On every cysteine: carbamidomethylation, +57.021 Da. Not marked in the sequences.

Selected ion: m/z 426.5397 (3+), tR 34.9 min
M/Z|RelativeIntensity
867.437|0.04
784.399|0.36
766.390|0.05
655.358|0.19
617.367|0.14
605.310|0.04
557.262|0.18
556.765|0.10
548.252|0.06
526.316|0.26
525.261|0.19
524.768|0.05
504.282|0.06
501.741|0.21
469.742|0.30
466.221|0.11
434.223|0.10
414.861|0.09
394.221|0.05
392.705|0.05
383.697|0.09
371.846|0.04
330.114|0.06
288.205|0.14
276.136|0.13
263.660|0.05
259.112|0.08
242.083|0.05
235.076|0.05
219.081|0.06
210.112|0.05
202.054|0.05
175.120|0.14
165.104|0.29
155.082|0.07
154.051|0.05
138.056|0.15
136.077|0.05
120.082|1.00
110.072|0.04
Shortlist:
1. FQAM(ox)EETHLR	0.99
Precursor error: +8.0 ppm
From protein: F-BAR domain only protein 1 (FCHO1, O14526)
Location: 200-209
Organism: Homo sapiens
Precursor neutral mass: 1276.597 Da
Order not shown by the fragments: F1-Q2, T7-H8
Peak annotations:
mz,ion
110.072,imm. H
120.082,imm. F
175.120,y1
219.081,internal AM(ox)
259.112,b2-NH3
263.660,y4++
276.136,b2
288.205,y2
383.697,y6-H2O++
392.705,y6++
434.223,y7-CH4SO++
466.221,y7++
469.742,y8-CH4SO++
501.741,y8++
526.316,y4
556.765,y9-H2O++
557.262,y9-NH3++
655.358,y5
766.390,y6-H2O
784.399,y6
867.437,y7-CH4SO

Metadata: Sample: Homo sapiens. The peptides result from digestion with trypsin. The method of fragmentation was HCD.